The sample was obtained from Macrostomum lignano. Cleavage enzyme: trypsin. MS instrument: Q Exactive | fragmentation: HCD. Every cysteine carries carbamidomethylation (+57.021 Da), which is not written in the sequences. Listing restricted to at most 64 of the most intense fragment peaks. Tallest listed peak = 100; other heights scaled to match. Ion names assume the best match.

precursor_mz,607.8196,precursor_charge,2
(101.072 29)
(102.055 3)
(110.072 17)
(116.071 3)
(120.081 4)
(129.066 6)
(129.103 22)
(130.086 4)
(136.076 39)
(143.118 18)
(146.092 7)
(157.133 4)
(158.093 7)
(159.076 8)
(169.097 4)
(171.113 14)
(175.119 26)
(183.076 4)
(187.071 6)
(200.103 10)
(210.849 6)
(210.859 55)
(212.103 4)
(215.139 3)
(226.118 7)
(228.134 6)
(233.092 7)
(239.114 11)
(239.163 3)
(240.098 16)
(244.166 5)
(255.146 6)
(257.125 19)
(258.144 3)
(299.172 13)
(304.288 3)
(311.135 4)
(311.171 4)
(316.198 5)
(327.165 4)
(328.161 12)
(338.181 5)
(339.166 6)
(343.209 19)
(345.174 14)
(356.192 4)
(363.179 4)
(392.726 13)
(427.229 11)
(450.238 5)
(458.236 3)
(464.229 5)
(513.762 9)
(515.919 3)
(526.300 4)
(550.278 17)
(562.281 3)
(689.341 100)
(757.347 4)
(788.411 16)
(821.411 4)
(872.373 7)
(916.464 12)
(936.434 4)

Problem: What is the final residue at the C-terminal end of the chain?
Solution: Arginine, i.e. R.

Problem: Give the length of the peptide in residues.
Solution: A total of 11 residues.

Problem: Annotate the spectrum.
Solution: 175.119 -> y1; 363.179 -> y3; 464.229 -> y4; 689.341 -> y6; 345.174 -> y6++; 788.411 -> y7; 916.464 -> y8; 171.113 -> b2; 299.172 -> b3; 427.229 -> b4; 526.300 -> b5; 158.093 -> y1-NH3; 513.762 -> y9-H2O++; 143.118 -> a2; 327.165 -> internal PQT; 328.161 -> internal AQQ; 356.192 -> internal QQV; 101.072 -> Q immonium

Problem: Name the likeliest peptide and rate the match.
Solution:
  VAQQVPQTGMR, 99%

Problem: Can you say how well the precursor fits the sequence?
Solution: m/z (calc) = 607.8191; error = +0.7 ppm.

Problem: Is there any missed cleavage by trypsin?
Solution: Missed cleavages: none.